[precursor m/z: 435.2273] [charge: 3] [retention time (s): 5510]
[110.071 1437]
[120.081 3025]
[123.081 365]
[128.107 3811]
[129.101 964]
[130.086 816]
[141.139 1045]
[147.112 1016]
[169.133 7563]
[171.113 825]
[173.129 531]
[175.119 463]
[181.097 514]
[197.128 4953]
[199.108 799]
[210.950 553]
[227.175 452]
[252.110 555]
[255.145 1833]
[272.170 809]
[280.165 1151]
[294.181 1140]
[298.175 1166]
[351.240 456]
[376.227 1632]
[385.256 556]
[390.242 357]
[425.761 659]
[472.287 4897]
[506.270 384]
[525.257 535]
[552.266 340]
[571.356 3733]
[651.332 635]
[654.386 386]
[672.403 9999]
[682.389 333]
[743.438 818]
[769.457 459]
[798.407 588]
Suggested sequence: (ac)-LVNHFVEEFK
Confidence in the match: moderate
Runners-up: nothing close
Precursor neutral mass: 1302.660 Da
Assigned peaks:
mz,ion
147.112,y1
294.181,y2
552.266,y4
651.332,y5
798.407,y6
525.257,y8^2
506.270,b4
129.101,y1-H2O
130.086,y1-NH3
128.107,a1
227.175,a2
110.071,immonium H
120.081,immonium F

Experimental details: The digestion used trypsin. Fragmentation was carried out by HCD.